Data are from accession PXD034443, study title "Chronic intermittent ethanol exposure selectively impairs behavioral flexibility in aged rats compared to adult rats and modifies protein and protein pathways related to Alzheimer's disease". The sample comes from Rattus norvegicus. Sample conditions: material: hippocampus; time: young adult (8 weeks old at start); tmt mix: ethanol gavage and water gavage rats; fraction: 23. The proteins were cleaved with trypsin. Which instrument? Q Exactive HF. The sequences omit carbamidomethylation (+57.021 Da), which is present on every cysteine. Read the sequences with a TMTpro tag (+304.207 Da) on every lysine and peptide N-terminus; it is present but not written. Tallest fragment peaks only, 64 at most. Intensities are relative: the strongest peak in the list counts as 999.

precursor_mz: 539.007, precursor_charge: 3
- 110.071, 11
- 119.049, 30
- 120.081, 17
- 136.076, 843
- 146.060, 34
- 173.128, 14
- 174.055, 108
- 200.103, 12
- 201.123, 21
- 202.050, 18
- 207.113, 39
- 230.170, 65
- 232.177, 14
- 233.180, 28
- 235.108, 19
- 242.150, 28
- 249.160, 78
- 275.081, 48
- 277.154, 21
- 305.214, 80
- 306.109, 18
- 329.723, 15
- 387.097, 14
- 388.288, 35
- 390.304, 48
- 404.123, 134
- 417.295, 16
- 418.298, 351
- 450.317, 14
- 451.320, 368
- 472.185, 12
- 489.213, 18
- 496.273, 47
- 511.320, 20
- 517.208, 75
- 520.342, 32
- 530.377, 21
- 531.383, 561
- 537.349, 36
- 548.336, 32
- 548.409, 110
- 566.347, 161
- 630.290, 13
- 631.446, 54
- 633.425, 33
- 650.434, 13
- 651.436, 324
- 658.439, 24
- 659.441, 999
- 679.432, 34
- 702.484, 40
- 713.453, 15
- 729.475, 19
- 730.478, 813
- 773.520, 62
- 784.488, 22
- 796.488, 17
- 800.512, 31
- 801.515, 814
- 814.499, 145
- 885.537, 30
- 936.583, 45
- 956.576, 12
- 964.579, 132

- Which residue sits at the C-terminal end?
  Lysine, symbol K.

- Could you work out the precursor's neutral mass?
  Multiplying (m/z − 1.00728) by 3 gives a neutral mass of 1613.999 Da.

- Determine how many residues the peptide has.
  9 amino acid residues.

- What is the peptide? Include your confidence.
  #1 LLQAAYLSK | 99%

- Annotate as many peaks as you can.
  m/z 451.320: y1
m/z 651.436: y3
m/z 814.499: y4
m/z 885.537: y5
m/z 956.576: y6
m/z 418.298: b1
m/z 531.383: b2
m/z 659.441: b3
m/z 730.478: b4
m/z 801.515: b5
m/z 964.579: b6
m/z 520.342: y2-H2O
m/z 633.425: y3-H2O
m/z 796.488: y4-H2O
m/z 713.453: b4-NH3
m/z 784.488: b5-NH3
m/z 390.304: a1
m/z 631.446: a3
m/z 702.484: a4
m/z 773.520: a5
m/z 936.583: a6
m/z 173.128: int(LS-CO)
m/z 200.103: int(QA)
m/z 201.123: int(LS)
m/z 207.113: int(AY-CO)
m/z 235.108: int(AY)
m/z 242.150: int(LQ)
m/z 249.160: int(YL-CO)
m/z 277.154: int(YL)
m/z 136.076: Imm-Y
m/z 305.214: tag ion

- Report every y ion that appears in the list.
  y1, y3, y4, y5 and y6.